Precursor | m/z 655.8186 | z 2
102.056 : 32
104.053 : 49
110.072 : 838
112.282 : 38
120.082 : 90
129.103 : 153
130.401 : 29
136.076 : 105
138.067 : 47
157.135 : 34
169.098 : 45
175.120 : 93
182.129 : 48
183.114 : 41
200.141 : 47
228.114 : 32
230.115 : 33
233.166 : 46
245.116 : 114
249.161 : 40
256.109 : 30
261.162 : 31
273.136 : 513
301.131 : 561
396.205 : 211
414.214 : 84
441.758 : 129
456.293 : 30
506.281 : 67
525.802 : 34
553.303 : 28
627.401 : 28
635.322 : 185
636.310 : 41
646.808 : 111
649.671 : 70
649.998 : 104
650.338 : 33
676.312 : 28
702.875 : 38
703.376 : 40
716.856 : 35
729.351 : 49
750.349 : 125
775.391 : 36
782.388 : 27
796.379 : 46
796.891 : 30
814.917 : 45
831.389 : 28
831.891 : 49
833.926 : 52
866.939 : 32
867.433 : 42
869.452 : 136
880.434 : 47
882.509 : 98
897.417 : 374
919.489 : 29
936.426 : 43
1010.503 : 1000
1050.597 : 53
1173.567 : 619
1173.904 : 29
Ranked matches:
  HYLFDEMLSR, 0.99
Mods: none
Molecular formula: C59H87N15O17S
Theoretical neutral mass: 1309.6125 Da
Share of listed intensity explained: 70%
Neutral mass: 1309.623 Da
Identified fragments: immonium E = 102.056 | immonium M = 104.053 | immonium H = 110.072 | immonium F = 120.082 | immonium Y = 136.076 | y1 = 175.120 | int. LF-CO = 233.166 | int. LF = 261.162 | a2 = 273.136 | b2 = 301.131 | b3-H2O = 396.205 | b3 = 414.214 | y4 = 506.281 | y5 = 635.322 | precursor-H2O^2 = 646.808 | b5 = 676.312 | y6 = 750.349 | y7 = 897.417 | y8 = 1010.503 | y9 = 1173.567

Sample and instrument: Sampled organism(s): Desulfofundulus sp. TPOSR. Sample conditions: strain: TPOSR (DSM 110707); genome: GCF_011393055.1; material: cells; treatment: methanol (20 mM) as electron donor; time: mid-exponential phase. The peptides come from proteins digested with trypsin. Precursors were fragmented using HCD; instrument: Orbitrap Exploris 480.